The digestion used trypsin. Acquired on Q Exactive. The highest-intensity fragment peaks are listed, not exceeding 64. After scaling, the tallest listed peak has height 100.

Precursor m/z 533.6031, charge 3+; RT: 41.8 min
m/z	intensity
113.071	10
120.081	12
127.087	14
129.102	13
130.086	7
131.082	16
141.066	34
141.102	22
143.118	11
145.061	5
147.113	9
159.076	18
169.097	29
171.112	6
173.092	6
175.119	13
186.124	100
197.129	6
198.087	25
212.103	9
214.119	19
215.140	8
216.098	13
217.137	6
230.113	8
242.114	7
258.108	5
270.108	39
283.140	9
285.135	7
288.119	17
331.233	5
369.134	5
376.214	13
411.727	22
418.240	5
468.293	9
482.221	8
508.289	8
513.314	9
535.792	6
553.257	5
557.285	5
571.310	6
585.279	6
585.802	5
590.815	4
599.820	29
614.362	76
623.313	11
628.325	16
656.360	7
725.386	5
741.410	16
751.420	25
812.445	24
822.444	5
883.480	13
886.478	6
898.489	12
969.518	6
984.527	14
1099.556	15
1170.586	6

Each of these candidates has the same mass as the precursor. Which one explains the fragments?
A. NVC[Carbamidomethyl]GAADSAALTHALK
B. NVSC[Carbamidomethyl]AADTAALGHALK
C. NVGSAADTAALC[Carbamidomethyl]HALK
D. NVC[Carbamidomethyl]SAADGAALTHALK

Option C. Matched ions (b and y): 4 for A, 4 for B, 12 for C and 4 for D.

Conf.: 99%
Assigned peaks:
mz,ion
147.113,y1
331.233,y3
468.293,y4
628.325,y5
741.410,y6
812.445,y7
883.480,y8
984.527,y9
1099.556,y10
1170.586,y11
585.802,y11^2
214.119,b2
129.102,y1-H2O
130.086,y1-NH3
186.124,a2
198.087,int(GSA-H2O)
212.103,int(SAA-H2O)
216.098,int(GSA)
230.113,int(SAA)
258.108,int(AAD)
369.134,int(C[Carbamidomethyl]HA)
482.221,int(ALC[Carbamidomethyl]H)
Probable co-eluting peptide: GTELGATAFHPVATAR [z=3] - b2 159.076, y1 175.119, b3 288.119, y4 418.240, y6 614.362, y7 751.420, y8 898.489